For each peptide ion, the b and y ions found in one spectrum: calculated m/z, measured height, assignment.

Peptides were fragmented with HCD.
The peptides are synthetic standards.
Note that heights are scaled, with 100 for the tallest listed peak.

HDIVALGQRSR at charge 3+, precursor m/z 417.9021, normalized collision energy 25
175.119|2 (y1)
253.093|19 (b2)
262.151|1 (y2)
302.170|1 (y5++)
358.712|1 (y6++)
366.177|3 (b3)
394.230|5 (y7++)
443.764|14 (y8++)
465.246|3 (b4)
495.778|1 (b9++)
500.307|55 (y9++)
536.283|7 (b5)
539.294|1 (b10++)
557.820|100 (y10++)
649.367|1 (b6)

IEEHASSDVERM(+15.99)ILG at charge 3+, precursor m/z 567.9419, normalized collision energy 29
189.123|15 (y2)
243.134|7 (b2)
334.156|1 (b6++)
417.231|2 (y7++)
435.185|8 (b8++)
509.235|5 (b4)
580.273|8 (b5)
605.344|3 (y5)
627.291|9 (b11++)
700.809|100 (b12++)
734.387|6 (y6)
757.351|62 (b13++)
869.364|12 (b8)
948.482|2 (y8)

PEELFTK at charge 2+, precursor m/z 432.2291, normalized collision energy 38
147.113|64 (y1)
227.103|71 (b2)
248.160|93 (y2)
356.145|100 (b3)
395.229|53 (y3)
469.229|36 (b4)
508.313|23 (y4)
616.298|2 (b5)
637.356|21 (y5)
766.398|35 (y6)

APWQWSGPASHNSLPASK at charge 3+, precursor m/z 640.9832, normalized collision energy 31
147.113|39 (y1)
169.097|50 (b2)
234.145|33 (y2)
305.182|7 (y3)
355.176|24 (b3)
402.235|75 (y4)
427.230|10 (y8++)
470.746|12 (y9++)
483.235|33 (b4)
515.319|9 (y5)
554.791|20 (y11++)
583.302|45 (y12++)
602.351|17 (y6)
626.818|77 (y13++)
669.314|16 (b5)
703.815|11 (b13++)
716.394|35 (y7)
719.857|100 (y14++)
760.357|14 (b14++)
783.887|33 (y15++)
813.368|12 (b7)
853.453|14 (y8)
876.926|37 (y16++)
940.485|14 (y9)
1252.628|12 (y13)
1438.707|8 (y14)

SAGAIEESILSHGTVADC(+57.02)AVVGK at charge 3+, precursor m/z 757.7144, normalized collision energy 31
147.113|36 (y1)
159.076|27 (b2)
204.134|100 (y2)
216.098|36 (b3)
287.135|29 (b4)
303.203|95 (y3)
402.271|25 (y4)
473.308|7 (y5)
607.303|22 (y12++)
626.812|8 (b13++)
633.339|36 (y6)
650.819|9 (y13++)
707.361|24 (y14++)
748.366|15 (y7)
763.903|11 (y15++)
807.419|34 (y16++)
819.403|36 (y8)
871.941|29 (y17++)
918.471|13 (y9)
936.462|24 (y18++)
1076.541|53 (y11)
1213.599|21 (y12)
1300.631|26 (y13)

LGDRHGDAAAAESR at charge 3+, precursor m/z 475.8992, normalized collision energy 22
171.113|1 (b2)
175.119|1 (y1)
262.151|28 (y2)
267.138|5 (y5++)
290.154|10 (b5++)
302.656|4 (y6++)
318.664|11 (b6++)
376.178|48 (b7++)
391.194|14 (y3)
411.696|60 (b8++)
424.199|1 (y9++)
447.215|100 (b9++)
462.231|53 (y4)
482.733|60 (b10++)
518.252|19 (b11++)
533.268|68 (y5)
570.779|6 (y11++)
579.300|7 (b5)
582.773|32 (b12++)
604.305|28 (y6)
628.292|12 (y12++)
656.803|36 (y13++)
675.342|20 (y7)
751.348|6 (b7)
790.369|5 (y8)
822.385|7 (b8)
847.390|4 (y9)
893.422|5 (b9)